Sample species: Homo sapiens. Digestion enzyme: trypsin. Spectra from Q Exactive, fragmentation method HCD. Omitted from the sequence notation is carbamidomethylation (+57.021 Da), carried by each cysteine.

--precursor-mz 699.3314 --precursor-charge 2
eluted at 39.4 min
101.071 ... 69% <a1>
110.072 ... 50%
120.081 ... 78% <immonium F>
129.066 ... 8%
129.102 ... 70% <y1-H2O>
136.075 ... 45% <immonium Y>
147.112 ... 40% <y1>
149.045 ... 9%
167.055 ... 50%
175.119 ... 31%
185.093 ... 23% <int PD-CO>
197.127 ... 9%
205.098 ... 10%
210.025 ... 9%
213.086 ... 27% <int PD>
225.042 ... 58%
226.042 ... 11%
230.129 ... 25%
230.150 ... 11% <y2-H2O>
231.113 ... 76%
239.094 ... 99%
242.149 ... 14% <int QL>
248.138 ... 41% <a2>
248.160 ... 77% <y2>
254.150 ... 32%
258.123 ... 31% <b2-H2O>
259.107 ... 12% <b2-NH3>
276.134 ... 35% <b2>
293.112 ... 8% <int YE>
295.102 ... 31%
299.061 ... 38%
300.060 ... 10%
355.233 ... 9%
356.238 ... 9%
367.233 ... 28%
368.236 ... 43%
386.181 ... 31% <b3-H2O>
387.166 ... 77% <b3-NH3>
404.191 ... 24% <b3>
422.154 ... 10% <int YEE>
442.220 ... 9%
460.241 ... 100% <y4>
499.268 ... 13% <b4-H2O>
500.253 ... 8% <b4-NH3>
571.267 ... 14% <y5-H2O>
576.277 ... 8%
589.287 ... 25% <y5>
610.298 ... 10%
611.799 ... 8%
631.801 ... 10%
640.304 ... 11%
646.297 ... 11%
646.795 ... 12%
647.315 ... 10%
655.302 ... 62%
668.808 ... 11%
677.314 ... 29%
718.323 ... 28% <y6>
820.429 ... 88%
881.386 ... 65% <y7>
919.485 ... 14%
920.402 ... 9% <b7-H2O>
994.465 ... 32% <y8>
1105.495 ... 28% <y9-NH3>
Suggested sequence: QFQLYEEPDTK - confident
Mods: none
Calculated mass: 1396.6511 Da
Intensity explained: 53%
Protein: A-kinase anchor protein 8 (AKAP8, O43823)
Location: 307-317
Organism: Homo sapiens
Measured neutral mass: 1396.648 Da